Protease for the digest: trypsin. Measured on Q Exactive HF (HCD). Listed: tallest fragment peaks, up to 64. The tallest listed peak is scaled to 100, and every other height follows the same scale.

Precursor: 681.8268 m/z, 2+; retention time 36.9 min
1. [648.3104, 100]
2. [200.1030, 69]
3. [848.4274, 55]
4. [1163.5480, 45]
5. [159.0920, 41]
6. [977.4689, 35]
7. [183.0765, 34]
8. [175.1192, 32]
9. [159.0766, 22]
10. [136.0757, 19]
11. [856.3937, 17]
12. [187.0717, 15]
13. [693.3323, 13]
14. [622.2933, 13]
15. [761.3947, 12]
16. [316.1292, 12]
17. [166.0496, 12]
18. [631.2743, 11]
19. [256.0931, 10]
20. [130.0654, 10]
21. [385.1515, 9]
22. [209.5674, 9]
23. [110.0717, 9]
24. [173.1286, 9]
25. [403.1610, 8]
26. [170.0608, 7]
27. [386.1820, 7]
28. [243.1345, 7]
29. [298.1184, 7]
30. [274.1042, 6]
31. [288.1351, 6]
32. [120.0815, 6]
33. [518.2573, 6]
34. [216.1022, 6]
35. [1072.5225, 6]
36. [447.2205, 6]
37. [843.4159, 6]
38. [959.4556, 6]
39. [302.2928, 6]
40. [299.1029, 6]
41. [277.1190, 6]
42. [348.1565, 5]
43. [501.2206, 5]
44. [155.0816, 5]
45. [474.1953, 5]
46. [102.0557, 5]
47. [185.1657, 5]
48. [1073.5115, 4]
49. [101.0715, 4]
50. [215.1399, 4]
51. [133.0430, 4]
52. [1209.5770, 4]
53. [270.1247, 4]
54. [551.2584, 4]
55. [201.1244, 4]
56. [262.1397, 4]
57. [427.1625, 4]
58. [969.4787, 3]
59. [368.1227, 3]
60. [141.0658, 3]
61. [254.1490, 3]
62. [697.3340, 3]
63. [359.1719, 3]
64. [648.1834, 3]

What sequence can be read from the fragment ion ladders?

Precursor (2+) at m/z 681.8268: neutral mass 1361.639 Da.

y series, C-terminal residue first, counted from water plus a proton (19.018):
y1 175.1192: +156.1014 = R
y ion 551.2584: +376.1392 = unidentified residues
y ion 648.3104: +97.0520 = P
y ion 761.3947: +113.0843 = L/I
y ion 848.4274: +87.0327 = S
y ion 977.4689: +129.0415 = E
y ion 1163.5480: +186.0791 = W
Gap from the last y ion to MH+: 199.10 = tentatively A + Q, order unknown

b fragments, read from the N-terminus, starting with one proton (1.007):
b2 200.1030: +199.0957 = tentatively A + Q, order unknown
b3 386.1820: +186.0790 = W
b ion 959.4556: +573.2736 = unidentified residues
b ion 1073.5115: +114.0559 = N
MH+ - H2O - last b ion: 271.12 = tentatively D + R, order unknown

Given the precursor mass, the b ion at 959.4556 and the y ion at 551.2584 break bonds that are 147.06 apart: F
Given the precursor mass, the b ion at 1073.5115 and the y ion at 175.1192 break bonds that are 115.02 apart: D

Combined: [199.0957 Da]WESLPFNDR. These steps give only the mass of each gap. I and L are not distinguished.

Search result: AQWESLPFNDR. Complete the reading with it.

199.0957: AQ, 199.096 by calculation
The whole peptide comes to 1361.636 Da, against 1361.639 measured.

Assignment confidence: 0.99
Ions assigned: immonium Q at 101.0715, immonium E at 102.0557, immonium F at 120.0815, immonium W at 159.0920, internal SL-28 at 173.1286, y1 at 175.1192, b2-17 at 183.0765, b2 at 200.1030, internal SL at 201.1244, internal WE-28 at 288.1351, internal WE-18 at 298.1184, internal WE at 316.1292, internal PFN at 359.1719, internal WES-18 at 385.1515, b3 at 386.1820, internal WES at 403.1610, internal PFND at 474.1953, y4 at 551.2584, y5 at 648.3104, b6-18 at 697.3340, y6 at 761.3947, y7 at 848.4274, b8 at 959.4556, y8 at 977.4689, b9 at 1073.5115, y9 at 1163.5480